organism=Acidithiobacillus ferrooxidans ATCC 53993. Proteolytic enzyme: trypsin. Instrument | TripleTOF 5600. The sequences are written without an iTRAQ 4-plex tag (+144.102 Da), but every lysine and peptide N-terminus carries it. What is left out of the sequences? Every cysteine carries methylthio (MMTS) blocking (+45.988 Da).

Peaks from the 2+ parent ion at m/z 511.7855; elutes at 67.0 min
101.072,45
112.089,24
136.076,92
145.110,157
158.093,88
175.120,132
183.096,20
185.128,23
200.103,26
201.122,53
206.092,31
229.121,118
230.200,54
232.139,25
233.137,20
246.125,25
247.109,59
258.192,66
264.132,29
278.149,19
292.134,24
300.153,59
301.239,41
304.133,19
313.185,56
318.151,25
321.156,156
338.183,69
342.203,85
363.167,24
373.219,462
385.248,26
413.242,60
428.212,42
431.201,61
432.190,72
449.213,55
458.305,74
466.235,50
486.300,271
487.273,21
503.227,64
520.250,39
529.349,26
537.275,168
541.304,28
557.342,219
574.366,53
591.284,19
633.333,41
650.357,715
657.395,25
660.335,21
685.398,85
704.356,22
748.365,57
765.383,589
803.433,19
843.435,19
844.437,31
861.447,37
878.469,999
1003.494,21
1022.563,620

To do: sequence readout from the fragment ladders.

The neutral mass is 1021.556 Da for the 2+ precursor at m/z 511.7855.

y ladder (C-terminus first), start = water + proton (19.018):
y1 175.120: +156.102 = R
y2 338.183: +163.063 = Y
y3 466.235: +128.052 = Q
y4 537.275: +71.040 = A
y5 650.357: +113.082 = L/I
y6 765.383: +115.026 = D
What remains between the final y ion and the whole peptide (MH+)? 257.18 = L/I with the terminal +144.10

b series read N-terminus first; origin at a proton (1.007):
b1 258.192: +257.185 = L/I with the terminal +144.10
b2 373.219: +115.027 = D
b3 486.300: +113.081 = L/I
b4 557.342: +71.042 = A
b5 685.398: +128.056 = Q
Interval from the last b ion to the full peptide (MH+ less H2O): 319.16 = a gap consistent with R + Y

The peptide assignment is LDLAQYR, for which the calculated mass is 1021.568 Da. Telling L from I takes more than these masses.

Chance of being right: 0.99
Interpreted peaks: 136.076 immonium Y | 145.110 cleaved tag | 158.093 y1-NH3+ | 175.120 y1+ | 185.128 int LA | 200.103 int AQ | 230.200 a1+ | 258.192 b1+ | 300.153 int DLA | 313.185 int LAQ | 321.156 y2-NH3+ | 338.183 y2+ | 363.167 int AQY | 373.219 b2+ | 428.212 int DLAQ | 449.213 y3-NH3+ | 458.305 a3+ | 466.235 y3+ | 486.300 b3+ | 520.250 y4-NH3+ | 537.275 y4+ | 557.342 b4+ | 633.333 y5-NH3+ | 650.357 y5+ | 685.398 b5+ | 748.365 y6-NH3+ | 765.383 y6+